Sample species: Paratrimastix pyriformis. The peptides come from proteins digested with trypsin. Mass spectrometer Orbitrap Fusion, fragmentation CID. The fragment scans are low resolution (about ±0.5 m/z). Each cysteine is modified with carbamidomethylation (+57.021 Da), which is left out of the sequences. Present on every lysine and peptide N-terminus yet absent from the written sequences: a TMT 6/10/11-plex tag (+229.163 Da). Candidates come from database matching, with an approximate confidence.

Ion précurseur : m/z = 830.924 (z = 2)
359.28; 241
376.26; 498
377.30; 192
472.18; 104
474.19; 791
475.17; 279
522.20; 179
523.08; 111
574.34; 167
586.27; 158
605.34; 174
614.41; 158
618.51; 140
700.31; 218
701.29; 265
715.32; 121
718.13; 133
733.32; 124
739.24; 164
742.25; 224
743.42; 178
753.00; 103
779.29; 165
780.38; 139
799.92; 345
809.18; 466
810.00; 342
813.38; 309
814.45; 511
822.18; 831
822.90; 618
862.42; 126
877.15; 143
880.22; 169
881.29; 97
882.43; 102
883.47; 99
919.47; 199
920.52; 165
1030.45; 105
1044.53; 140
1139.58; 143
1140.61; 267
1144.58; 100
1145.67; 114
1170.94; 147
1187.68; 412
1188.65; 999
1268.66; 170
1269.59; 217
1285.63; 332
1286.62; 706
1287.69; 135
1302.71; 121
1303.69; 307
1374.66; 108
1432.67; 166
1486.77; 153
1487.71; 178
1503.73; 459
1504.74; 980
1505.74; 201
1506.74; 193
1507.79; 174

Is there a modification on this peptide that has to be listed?
No, none to report.

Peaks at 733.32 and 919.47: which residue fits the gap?
Difference 186.15, in line with tryptophan (W) (residue mass 186.08).

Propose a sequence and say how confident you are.
YEGYWQNDK
Certainty: almost certain, 99%
Also possible: none

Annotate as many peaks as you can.
precursor-H2O^2 822.18
precursor-NH3^2 822.90
y1 376.26
b8 1285.63
y1-NH3 359.28
b4 742.25
y5 919.47
b2 522.20
y3 605.34
y8 1268.66
y7 1139.58
y4 733.32
y4-H2O 715.32

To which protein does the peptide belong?
Phosphatidylinositol-4-phosphate 5-kinase (PAPYR_9954, A0ABQ8U762), residues 290 to 298.